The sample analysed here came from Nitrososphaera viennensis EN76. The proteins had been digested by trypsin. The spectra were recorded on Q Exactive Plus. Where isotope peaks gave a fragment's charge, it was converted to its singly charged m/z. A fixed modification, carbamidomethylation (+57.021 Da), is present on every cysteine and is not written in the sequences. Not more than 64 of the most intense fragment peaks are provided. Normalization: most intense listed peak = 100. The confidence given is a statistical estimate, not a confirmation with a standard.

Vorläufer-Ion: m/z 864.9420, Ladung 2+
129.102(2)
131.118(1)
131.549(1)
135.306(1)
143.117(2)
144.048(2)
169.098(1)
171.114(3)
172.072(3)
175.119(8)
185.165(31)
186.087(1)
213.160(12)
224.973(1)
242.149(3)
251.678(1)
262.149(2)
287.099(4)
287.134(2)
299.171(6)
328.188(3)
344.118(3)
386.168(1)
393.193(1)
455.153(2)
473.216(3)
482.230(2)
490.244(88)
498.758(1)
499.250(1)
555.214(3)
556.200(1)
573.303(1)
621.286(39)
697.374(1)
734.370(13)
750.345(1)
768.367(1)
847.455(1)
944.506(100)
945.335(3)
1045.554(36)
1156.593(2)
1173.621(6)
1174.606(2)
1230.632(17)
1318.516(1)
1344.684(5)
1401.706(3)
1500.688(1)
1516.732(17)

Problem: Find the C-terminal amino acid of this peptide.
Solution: Arginine, R.

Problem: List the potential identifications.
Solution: VIDGNGQTPLLMPMSR (confidence 0.99)

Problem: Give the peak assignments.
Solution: 172.07 = int(GN), 175.12 = y1, 185.17 = a2, 186.09 = int(GQ), 213.16 = b2, 262.15 = y2, 287.10 = int(DGN), 287.13 = int(GQT), 328.19 = b3, 344.12 = int(DGNG), 393.19 = y3, 473.22 = y4-17, 482.23 = b5-17, 490.24 = y4, 499.25 = b5, 621.29 = y5, 734.37 = y6, 750.35 = y14-17^2+, 847.46 = y7, 944.51 = y8, 1045.55 = y9, 1156.59 = y10-17, 1173.62 = y10, 1230.63 = y11, 1344.68 = y12, 1401.71 = y13, 1516.73 = y14

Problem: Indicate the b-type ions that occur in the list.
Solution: b2, b3 and b5.

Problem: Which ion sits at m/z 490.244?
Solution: Assignment for m/z 490.244: y4, i.e. the last 4 residues (PMSR), charge 1+.

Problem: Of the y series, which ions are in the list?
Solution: y1, y2, y3, y4, y5, y6, y7, y8, y9, y10, y11, y12, y13 and y14.

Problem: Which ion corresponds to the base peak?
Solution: That peak, m/z 944.506, is y8: the last 8 residues (PLLMPMSR), charge 1+.